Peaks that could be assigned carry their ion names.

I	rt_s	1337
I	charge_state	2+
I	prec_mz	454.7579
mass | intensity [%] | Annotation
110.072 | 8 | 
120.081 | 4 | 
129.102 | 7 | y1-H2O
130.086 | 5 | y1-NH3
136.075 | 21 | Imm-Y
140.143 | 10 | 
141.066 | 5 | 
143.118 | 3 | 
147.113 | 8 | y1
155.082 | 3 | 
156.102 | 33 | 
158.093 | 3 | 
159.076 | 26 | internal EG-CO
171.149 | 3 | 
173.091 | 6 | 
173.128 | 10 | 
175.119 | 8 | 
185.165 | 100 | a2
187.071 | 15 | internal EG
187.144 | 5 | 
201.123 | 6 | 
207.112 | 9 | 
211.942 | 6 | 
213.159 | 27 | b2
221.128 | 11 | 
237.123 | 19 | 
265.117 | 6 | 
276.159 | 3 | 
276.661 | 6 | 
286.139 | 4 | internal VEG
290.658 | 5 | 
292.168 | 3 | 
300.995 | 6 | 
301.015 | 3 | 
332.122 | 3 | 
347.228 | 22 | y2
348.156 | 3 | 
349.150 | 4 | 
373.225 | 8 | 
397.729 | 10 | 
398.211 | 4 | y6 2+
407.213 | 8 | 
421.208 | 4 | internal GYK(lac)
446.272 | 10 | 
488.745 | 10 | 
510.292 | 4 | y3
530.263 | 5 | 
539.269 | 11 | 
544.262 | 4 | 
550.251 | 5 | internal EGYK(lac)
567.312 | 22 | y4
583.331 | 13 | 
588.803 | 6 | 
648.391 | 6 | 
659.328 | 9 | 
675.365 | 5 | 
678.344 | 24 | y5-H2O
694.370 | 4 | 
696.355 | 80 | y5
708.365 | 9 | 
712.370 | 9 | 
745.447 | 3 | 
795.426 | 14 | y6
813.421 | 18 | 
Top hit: LVEGYK(lac)K [0.90]
Modifications: lactylation on K6
Elemental formula: C42H69N9O13
Calculated mass: 907.5015 Da
Explained intensity: 53%
Neutral mass: 907.501 Da
Residues whose order the peaks leave open: none

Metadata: organism=Frankliniella sp. BIOUG14947-G11. Survey of lysine lactylation across the proteome of the western flower thrips, a vector of plant viruses. Whole thrips proteins were digested and lactylated peptides were enriched with an anti-lactyllysine antibody; there are no experimental groups. Conditions of this sample: material: whole insect; extract: anti-lactyllysine immunoaffinity enrichment. Proteins were cut into peptides with trypsin. Acquisition: HCD on Q Exactive HF.